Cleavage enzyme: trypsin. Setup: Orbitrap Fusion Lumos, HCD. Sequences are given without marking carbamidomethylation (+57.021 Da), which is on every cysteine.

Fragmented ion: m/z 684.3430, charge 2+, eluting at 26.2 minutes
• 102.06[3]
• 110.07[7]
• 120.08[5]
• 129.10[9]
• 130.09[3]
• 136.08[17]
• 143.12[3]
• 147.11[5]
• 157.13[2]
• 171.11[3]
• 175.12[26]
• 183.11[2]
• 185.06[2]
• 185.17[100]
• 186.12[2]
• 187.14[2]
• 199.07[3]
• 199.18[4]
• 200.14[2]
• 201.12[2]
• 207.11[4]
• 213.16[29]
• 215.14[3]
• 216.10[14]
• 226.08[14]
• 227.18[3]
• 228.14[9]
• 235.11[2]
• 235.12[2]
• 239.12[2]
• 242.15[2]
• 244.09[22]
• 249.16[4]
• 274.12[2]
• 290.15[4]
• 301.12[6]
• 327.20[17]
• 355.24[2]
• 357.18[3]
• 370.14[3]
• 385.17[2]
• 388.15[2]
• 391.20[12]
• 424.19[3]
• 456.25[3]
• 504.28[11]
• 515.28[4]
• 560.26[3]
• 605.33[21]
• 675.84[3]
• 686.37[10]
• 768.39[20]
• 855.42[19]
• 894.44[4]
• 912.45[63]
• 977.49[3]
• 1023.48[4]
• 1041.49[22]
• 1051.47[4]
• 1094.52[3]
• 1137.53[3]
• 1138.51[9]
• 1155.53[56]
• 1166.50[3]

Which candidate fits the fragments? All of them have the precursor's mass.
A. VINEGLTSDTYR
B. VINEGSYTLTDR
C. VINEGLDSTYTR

B (VINEGSYTLTDR). Matched fragment ions of the b and y series: 8 for A, 14 for B and 8 for C.

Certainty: 99%
What each peak is: 175.12 [y1 +R]; 290.15 [y2 +D]; 391.20 [y3 +T]; 504.28 [y4 +L]; 605.33 [y5 +T]; 768.39 [y6 +Y]; 855.42 [y7 +S]; 912.45 [y8 +G]; 1041.49 [y9 +E]; 1155.53 [y10 +N]; 213.16 [b2 +VI]; 327.20 [b3 +N]; 456.25 [b4 +E]; 977.49 [b9]; 894.44 [y8-H2O]; 1023.48 [y9-H2O]; 1137.53 [y10-H2O]; 1138.51 [y10-NH3]; 185.17 [a2]; 187.14 [internal TL-CO]; 200.14 [internal IN-CO]; 215.14 [internal TL]; 216.10 [internal NE-CO]; 226.08 [internal NE-H2O]; 228.14 [internal IN]; 244.09 [internal NE]; 301.12 [internal NEG]; 357.18 [internal INE]; 388.15 [internal NEGS]; 102.06 [imm. E]; 136.08 [imm. Y]